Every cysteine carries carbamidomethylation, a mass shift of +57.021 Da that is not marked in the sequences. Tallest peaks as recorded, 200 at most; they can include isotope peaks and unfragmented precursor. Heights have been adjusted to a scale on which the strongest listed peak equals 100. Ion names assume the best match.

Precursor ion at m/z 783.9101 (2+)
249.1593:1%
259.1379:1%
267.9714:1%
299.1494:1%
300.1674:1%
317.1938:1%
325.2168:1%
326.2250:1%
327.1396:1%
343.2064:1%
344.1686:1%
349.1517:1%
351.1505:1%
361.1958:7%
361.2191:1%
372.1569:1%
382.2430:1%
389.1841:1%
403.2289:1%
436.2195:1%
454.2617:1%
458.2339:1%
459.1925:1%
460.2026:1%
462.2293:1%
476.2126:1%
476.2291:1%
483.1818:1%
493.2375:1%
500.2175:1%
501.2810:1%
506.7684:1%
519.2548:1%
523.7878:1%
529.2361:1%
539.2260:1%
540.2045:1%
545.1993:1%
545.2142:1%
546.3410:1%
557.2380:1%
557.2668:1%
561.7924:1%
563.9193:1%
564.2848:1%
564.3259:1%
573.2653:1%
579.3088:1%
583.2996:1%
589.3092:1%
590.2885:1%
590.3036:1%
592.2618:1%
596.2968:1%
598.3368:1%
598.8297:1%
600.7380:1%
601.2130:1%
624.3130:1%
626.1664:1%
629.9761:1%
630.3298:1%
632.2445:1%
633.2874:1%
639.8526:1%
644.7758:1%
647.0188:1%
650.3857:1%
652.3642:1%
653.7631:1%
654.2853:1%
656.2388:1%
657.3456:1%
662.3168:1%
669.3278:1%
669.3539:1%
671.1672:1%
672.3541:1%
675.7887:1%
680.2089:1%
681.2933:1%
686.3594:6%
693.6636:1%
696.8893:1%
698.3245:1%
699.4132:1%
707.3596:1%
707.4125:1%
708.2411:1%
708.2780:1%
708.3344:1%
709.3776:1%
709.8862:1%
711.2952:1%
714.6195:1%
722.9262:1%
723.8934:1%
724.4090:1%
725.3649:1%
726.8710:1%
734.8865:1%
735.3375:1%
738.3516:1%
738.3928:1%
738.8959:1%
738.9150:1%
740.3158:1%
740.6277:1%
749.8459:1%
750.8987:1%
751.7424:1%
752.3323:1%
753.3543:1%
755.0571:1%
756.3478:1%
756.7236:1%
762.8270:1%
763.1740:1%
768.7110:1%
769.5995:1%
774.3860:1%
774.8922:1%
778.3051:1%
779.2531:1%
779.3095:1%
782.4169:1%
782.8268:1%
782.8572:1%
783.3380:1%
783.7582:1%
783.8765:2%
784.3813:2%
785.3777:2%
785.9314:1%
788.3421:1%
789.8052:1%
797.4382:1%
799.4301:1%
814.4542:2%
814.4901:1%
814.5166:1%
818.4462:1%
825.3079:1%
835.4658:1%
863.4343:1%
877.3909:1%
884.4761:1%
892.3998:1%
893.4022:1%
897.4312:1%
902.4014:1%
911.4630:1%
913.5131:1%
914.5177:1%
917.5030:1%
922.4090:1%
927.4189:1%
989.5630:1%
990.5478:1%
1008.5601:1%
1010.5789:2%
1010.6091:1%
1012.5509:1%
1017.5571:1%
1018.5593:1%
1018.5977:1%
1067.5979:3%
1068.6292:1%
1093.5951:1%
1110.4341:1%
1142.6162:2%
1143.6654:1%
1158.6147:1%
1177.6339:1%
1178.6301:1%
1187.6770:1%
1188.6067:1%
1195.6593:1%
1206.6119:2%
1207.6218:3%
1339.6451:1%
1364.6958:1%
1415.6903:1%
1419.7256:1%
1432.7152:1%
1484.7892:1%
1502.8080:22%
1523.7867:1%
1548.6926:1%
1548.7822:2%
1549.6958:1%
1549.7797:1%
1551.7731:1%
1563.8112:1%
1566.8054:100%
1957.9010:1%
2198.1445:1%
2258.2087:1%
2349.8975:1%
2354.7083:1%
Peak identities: 361.1958 -> y2, 476.2291 -> y3, 589.3092 -> y4, 686.3594 -> y5, 814.4542 -> y6, 913.5131 -> y7, 1010.5789 -> y8, 1067.5979 -> y9, 1195.6593 -> y10, 598.3368 -> y10^2+, 372.1569 -> b3, 500.2175 -> b4, 557.2380 -> b5, 654.2853 -> b6, 753.3543 -> b7, 1206.6119 -> b11, 459.1925 -> y3-NH3, 669.3278 -> y5-NH3, 797.4382 -> y6-NH3, 1177.6339 -> y10-H2O, 1178.6301 -> y10-NH3, 436.2195 -> b4-CH4SO, 483.1818 -> b4-NH3, 493.2375 -> b5-CH4SO, 539.2260 -> b5-H2O, 540.2045 -> b5-NH3, 590.2885 -> b6-CH4SO, 735.3375 -> b7-H2O, 863.4343 -> b8-H2O, 1142.6162 -> b11-CH4SO, 1188.6067 -> b11-H2O, 725.3649 -> a7, 774.8922 -> precursor-H2O^2+, 1566.8054 -> precursor, 914.5177 -> y7 isotope, 1207.6218 -> b11 isotope
Sequence: [Gln->pyro-Glu]-QLM[Oxidation]QGPVKPLDWR (confidence 0.99)
Molecular formula: C71H111N19O19S; Monoisotopic mass: 1565.8024 Da; Share of listed intensity explained: 69%; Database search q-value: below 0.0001; Residues the ladder does not order: Q1-M3, W12-R13

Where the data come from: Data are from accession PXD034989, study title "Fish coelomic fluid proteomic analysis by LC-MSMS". For digestion, trypsin was used. Run on timsTOF Pro.